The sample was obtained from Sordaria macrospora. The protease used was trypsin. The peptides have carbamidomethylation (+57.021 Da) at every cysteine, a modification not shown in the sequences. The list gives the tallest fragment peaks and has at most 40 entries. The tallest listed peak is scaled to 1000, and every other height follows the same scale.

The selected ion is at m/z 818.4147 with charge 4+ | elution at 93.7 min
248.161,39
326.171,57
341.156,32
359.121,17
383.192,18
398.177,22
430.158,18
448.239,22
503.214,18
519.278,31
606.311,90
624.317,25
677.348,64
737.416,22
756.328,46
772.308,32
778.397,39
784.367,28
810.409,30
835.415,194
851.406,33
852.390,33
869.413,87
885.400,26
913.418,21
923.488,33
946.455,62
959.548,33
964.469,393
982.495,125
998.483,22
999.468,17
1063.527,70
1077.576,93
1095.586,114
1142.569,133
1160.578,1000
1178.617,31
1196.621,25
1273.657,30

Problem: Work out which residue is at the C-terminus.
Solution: K, that is, lysine.

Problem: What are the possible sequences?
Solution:
1. ATWGPNELLITTANDEASLIPVEGTASAAETK (0.99)

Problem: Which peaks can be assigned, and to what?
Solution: 248.161 (y2+), 326.171 (int(PVE)), 341.156 (b3-H2O+), 359.121 (int(NDE)), 383.192 (int(PVEG)), 398.177 (b4-H2O+), 430.158 (int(ANDE)), 448.239 (y4+), 519.278 (y5+), 606.311 (y6+), 677.348 (y7+), 756.328 (b7+), 778.397 (y8+), 835.415 (y9+), 851.406 (b8-H2O+), 852.390 (b8-NH3+), 869.413 (b8+), 946.455 (y10-H2O+), 964.469 (y10+), 982.495 (b9+), 1063.527 (y11+), 1077.576 (b10-H2O+), 1095.586 (b10+), 1142.569 (y12-H2O+), 1160.578 (y12+), 1178.617 (b11-H2O+), 1196.621 (b11+), 1273.657 (y13+)